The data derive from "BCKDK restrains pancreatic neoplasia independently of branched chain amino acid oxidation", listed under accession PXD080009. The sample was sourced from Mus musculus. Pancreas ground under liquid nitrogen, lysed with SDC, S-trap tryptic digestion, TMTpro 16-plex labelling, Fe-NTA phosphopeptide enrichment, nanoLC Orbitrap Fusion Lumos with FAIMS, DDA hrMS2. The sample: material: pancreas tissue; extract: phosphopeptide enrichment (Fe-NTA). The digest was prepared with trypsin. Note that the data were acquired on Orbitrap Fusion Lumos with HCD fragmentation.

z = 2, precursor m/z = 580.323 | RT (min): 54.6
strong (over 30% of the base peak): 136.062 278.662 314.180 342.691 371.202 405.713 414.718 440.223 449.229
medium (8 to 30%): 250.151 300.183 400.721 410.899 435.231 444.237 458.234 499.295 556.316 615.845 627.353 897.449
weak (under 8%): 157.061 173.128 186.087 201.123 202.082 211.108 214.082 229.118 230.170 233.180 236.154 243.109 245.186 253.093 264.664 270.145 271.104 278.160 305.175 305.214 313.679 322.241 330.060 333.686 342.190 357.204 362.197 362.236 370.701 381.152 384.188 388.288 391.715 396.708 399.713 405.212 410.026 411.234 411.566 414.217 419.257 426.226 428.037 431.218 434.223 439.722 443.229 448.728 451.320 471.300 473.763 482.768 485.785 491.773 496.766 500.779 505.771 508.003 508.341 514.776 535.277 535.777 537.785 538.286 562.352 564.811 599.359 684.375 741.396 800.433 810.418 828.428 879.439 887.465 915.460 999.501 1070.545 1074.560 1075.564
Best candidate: (+304.21)-GHGAGGSSIL (prob. 99%)
Calculated monoisotopic mass: 1158.6318 Da
Share of listed intensity explained: 50%
Cleavages seen: 9 of 9
Peptide ends: one end was not made by the enzyme
Order not fixed by the main ion series: none
Marked peaks: 173.128 int. SI-CO, 186.087 int. GAG, 201.123 int. SI, 202.082 int. GGS, 243.109 int. GAGG, 245.186 y2, 305.214 cleaved tag, 333.686 b5-H2O++, 342.691 b5++, 362.197 b6-H2O++, 362.236 b1, 371.202 b6++, 399.713 y9++, 405.713 b7-H2O++, 414.718 b7++, 449.229 b8-H2O++, 458.234 b8++, 471.300 a2, 499.295 b2, 505.771 b9-H2O++, 514.776 b9++, 556.316 b3, 599.359 a4, 627.353 b4, 684.375 b5, 741.396 b6, 800.433 a7, 810.418 b7-H2O, 828.428 b7, 887.465 a8, 897.449 b8-H2O, 915.460 b8